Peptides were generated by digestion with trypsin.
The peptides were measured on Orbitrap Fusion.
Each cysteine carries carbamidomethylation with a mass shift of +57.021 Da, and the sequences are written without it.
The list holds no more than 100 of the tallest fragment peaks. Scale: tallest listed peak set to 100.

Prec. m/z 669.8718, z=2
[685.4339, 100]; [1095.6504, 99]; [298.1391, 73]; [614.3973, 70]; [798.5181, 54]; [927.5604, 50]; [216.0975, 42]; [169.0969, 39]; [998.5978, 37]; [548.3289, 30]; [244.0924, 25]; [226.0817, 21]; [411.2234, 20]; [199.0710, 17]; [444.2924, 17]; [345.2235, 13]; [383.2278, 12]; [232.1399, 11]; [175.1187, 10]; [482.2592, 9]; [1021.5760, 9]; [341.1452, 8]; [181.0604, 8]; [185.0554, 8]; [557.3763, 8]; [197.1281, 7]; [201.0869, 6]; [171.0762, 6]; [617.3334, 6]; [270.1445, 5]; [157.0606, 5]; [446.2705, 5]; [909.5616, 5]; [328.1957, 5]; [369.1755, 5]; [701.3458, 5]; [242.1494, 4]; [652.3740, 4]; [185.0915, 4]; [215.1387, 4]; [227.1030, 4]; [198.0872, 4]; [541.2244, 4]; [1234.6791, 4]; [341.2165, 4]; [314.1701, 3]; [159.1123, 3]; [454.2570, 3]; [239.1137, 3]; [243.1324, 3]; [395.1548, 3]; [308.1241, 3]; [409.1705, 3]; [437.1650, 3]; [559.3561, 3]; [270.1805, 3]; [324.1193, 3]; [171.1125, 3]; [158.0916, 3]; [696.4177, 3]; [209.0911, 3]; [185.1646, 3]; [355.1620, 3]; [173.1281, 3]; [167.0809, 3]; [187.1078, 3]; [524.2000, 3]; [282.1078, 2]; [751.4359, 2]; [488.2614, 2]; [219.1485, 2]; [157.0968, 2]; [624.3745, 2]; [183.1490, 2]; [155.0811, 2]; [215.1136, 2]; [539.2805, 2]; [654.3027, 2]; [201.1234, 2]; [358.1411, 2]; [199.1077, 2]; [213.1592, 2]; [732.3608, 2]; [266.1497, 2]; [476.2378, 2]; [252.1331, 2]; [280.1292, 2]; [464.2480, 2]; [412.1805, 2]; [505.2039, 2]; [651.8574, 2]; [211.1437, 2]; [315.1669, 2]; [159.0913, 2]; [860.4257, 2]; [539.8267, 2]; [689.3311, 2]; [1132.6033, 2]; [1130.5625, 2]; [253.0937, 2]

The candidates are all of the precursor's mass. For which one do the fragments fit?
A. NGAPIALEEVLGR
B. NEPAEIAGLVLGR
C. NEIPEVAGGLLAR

It's B: NEPAEIAGLVLGR. The number of matched b and y ions is 4 for A, 17 for B and 4 for C.

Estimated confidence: very strong, 99%
Ions assigned:
mz,ion
175.1187,y1
232.1399,y2
345.2235,y3
444.2924,y4
557.3763,y5
614.3973,y6
685.4339,y7
798.5181,y8
927.5604,y9
998.5978,y10
1095.6504,y11
548.3289,y11++
244.0924,b2
341.1452,b3
412.1805,b4
541.2244,b5
654.3027,b6
158.0916,y1-NH3
215.1136,y2-NH3
328.1957,y3-NH3
226.0817,b2-H2O
324.1193,b3-NH3
395.1548,b4-NH3
524.2000,b5-NH3
216.0975,a2
169.0969,PA internal
171.1125,GL internal
185.1646,LV-CO internal
199.1077,EP-CO internal
201.0869,AE internal
209.0911,EP-H2O internal
213.1592,LV internal
215.1387,EI-CO internal
227.1030,EP internal
242.1494,IAG internal
243.1324,EI internal
270.1805,GLV internal
280.1292,EPA-H2O internal
298.1391,EPA internal
314.1701,AEI internal
341.2165,AGLV internal
411.2234,PAEI internal
482.2592,PAEIA internal
539.2805,PAEIAG internal